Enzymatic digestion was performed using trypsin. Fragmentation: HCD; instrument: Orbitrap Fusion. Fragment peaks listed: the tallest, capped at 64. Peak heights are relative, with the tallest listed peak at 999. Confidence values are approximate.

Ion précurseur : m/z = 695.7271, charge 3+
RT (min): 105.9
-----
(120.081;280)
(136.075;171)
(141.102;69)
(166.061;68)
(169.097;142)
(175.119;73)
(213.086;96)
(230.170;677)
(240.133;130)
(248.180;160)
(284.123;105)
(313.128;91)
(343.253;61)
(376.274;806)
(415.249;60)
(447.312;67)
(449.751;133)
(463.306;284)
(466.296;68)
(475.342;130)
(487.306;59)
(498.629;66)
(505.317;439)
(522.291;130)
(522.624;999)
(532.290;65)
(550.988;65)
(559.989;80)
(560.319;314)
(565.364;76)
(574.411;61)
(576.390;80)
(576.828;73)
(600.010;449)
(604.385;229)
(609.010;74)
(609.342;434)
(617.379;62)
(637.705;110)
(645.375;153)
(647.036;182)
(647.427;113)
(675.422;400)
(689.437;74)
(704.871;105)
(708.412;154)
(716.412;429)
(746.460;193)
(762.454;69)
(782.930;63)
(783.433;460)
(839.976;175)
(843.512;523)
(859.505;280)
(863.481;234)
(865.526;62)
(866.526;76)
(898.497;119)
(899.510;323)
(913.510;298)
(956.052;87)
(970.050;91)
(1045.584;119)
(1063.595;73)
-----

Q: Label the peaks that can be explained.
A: 120.081 immonium F | 136.075 immonium Y | 230.170 whole tag | 284.123 int(PDA) | 376.274 y1 | 463.306 y2 | 532.290 b4 | 576.390 y3 | 617.379 a5 | 645.375 b5 | 647.427 y4 | 716.412 b6 | 762.454 y5 | 859.505 y6 | 863.481 b7 | 1045.584 b9-18 | 1063.595 b9

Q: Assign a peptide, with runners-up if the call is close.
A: [TMT6plex]-SGTGLAFISYPDAISK[TMT6plex]
Confidence: 0.99

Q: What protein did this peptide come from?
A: Sodium-dependent nutrient amino acid transporter 1 (NAAT1, Q9W4C5), residues 379 to 394.

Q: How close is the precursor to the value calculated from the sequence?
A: That is an error of +1.7 ppm, since the calculated m/z is 695.7259.

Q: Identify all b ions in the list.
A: b4, b5, b6, b7 and b9.

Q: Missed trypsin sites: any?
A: Missed cleavages: none.